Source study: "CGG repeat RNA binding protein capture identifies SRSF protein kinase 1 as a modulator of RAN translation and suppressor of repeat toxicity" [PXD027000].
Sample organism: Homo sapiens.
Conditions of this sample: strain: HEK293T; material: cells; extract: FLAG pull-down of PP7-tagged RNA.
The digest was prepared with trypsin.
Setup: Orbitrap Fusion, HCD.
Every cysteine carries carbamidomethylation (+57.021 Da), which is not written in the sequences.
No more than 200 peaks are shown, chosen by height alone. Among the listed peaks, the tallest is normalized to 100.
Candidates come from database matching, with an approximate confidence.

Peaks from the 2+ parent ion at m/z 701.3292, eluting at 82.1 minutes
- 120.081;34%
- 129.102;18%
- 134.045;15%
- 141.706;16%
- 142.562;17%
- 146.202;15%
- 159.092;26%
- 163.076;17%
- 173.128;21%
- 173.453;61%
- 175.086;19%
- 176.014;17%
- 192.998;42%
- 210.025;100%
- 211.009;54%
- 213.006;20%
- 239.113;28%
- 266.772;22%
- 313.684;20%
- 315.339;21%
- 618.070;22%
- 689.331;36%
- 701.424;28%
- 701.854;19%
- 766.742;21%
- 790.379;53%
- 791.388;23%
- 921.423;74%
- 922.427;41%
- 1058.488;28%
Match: LETHMTPEMFR(+10)
Confidence: strong
Competing matches: none close
Elemental formula: C54[13C]6H94N12[15N]4O18S2
Precursor mass error: -1.3 ppm
Explained intensity: 31%
Bonds covered: 4 of 10
Observed mass: 1400.644 Da
Residues the ladder does not order: L1-T3, P7-R11
Annotated peaks:
ion	m/z
y7	921.423
y6	790.379
y7 isotope	922.427
y5	689.331
F immonium	120.081
y8	1058.488
y6 isotope	791.388